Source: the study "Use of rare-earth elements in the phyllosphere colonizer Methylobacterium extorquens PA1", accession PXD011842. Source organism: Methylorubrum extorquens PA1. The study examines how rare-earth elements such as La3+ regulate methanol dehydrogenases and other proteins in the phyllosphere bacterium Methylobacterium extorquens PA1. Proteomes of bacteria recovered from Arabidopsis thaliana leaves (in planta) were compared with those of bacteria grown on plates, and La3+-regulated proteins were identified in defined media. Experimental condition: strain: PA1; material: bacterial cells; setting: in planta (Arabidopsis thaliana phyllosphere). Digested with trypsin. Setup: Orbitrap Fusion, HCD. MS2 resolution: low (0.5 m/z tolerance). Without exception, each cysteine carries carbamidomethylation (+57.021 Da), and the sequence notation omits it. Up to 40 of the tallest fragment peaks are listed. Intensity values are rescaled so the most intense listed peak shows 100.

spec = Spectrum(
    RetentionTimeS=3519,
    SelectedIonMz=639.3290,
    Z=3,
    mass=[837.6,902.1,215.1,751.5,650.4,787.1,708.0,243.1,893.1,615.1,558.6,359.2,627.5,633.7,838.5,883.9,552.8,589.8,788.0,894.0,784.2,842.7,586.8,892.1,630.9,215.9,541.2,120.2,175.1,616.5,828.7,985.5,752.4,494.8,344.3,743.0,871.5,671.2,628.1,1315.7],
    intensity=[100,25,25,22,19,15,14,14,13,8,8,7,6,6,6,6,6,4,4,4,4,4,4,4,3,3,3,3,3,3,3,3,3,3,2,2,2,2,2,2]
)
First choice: IETASDALLAEGRDDLAR (confidence 0.99)
PTMs: none; Error: +0.3 ppm; Backbone bonds with an ion: 10 of 17; Measured neutral mass: 1914.965 Da
Marked peaks:
ion	m/z
y1+	175.1
a2+	215.1
b2+	243.1
b3+	344.3
y3+	359.2
y10++ or y16+++	558.6
y11++	615.1
prec-H2O+++	633.7
y12++	650.4
y13++	708.0
y14++	751.5
y15++	787.1
y16++	837.6
b17++	871.5
y17-H2O++	893.1
y17++	902.1
b10+	985.5